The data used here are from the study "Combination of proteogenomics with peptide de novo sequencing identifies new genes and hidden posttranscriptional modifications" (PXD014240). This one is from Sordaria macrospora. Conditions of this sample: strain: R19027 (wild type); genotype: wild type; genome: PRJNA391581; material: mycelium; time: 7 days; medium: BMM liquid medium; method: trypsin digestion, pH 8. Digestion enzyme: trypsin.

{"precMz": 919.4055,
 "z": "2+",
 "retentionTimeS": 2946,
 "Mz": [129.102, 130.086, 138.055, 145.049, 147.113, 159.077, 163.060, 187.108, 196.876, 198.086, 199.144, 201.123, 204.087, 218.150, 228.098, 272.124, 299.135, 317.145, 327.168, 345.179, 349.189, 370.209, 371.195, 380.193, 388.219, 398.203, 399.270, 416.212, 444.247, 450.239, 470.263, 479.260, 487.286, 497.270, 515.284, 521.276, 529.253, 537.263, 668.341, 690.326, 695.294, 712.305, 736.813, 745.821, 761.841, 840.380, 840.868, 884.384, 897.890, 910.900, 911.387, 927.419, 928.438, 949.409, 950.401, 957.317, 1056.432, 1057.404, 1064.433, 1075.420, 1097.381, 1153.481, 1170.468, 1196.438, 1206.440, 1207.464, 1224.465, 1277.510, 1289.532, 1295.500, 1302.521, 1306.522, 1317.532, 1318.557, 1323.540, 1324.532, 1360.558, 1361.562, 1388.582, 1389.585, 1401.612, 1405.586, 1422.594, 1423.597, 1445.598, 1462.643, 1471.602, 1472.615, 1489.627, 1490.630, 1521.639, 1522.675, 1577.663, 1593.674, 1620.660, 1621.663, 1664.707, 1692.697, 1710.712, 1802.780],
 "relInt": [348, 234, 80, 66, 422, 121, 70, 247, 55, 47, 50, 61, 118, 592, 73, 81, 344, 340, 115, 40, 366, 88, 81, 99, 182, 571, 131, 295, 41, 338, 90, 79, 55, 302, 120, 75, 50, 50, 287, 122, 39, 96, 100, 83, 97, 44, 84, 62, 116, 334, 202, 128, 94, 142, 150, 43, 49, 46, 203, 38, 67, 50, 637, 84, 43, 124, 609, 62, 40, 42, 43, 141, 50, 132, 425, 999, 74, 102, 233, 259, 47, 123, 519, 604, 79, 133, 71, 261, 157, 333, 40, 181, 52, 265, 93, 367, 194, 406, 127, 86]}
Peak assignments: 129.102 y1-H2O+; 130.086 y1-NH3+; 147.113 y1+; 159.077 b2+; 198.086 b3-H2O+; 199.144 VV internal; 201.123 y2-NH3+; 218.150 y2+; 299.135 b4-H2O+; 317.145 b4+; 345.179 SGTV internal; 349.189 y3+; 388.219 a5+; 398.203 b5-H2O+; 416.212 b5+; 450.239 y4+; 487.286 a6+; 497.270 b6-H2O+; 515.284 b6+; 521.276 y5+; 668.341 y6+; 840.380 y8+; 910.900 parent-NH3++; 911.387 b9+; 927.419 y9+; 1064.433 y10+; 1170.468 b12+; 1206.440 y11-H2O+; 1224.465 y11+; 1289.532 a13+; 1306.522 y12-NH3+; 1317.532 b13+; 1323.540 y12+; 1388.582 b14+; 1389.585 b14+ 13C; 1405.586 y13-NH3+; 1422.594 y13+; 1423.597 y13+ 13C; 1471.602 b15-H2O+; 1489.627 b15+; 1620.660 b16+
Leading candidate: ASGTVVVC[Carbamidomethyl]DSGDFATMAK with a sodium ion in place of a proton (+21.982 Da) (unlocalised) (90%)
Source protein: Transaldolase (SMACR_05032, A0A8S9A325)
Position in protein: 10-27
Organism: Sordaria macrospora
Measured neutral mass: 1836.796 Da